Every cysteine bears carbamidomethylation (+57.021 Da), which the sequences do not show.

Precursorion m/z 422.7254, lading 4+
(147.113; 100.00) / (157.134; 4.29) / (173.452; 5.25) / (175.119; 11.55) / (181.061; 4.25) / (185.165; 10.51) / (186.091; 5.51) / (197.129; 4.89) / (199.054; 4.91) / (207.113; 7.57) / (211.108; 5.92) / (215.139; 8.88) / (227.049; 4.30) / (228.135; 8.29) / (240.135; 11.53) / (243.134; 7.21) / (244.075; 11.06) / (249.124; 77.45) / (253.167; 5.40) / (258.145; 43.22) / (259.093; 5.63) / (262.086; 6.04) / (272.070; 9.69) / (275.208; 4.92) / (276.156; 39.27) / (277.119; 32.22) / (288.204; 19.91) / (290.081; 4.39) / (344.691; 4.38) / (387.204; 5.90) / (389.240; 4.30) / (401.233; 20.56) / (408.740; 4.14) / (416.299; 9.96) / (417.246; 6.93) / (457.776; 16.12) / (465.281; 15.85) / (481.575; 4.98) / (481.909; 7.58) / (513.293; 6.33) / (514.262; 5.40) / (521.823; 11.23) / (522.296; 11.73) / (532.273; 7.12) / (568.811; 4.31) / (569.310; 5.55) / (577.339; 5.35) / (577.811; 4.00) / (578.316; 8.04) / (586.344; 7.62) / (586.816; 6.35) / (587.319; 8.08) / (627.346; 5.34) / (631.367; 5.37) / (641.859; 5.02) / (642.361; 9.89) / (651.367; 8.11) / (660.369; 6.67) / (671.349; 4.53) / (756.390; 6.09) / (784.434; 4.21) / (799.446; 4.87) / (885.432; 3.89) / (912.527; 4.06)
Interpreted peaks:
147.11	y1
416.30	y3
660.37	y5
408.74	y6²⁺
465.28	y7²⁺
521.82	y8²⁺
586.34	y9²⁺
228.14	b2
642.36	y5-H2O
799.45	y6-NH3
912.53	y7-NH3
577.34	y9-H2O²⁺
641.86	y10-H2O²⁺
211.11	b2-NH3
514.26	internal LRDE
Peptide call: VQCEEILRDEIRK
Match confidence: 99%
Formula: C70H122N22O24S | Error: +0.1 ppm | Bonds covered: 8 of 12 | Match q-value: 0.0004 | Protein match: Fructose-bisphosphate aldolase class 1 (fda, Q8RGH3) | Organism: Fusobacterium nucleatum | Order not shown by the fragments: V1-Q2, C3-E4, D9-E10, I11-R12

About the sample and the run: Organism: Fusobacterium nucleatum subsp. nucleatum ATCC 23726. Protease used: trypsin. The instrument in this experiment was Orbitrap Fusion; ions were fragmented by HCD.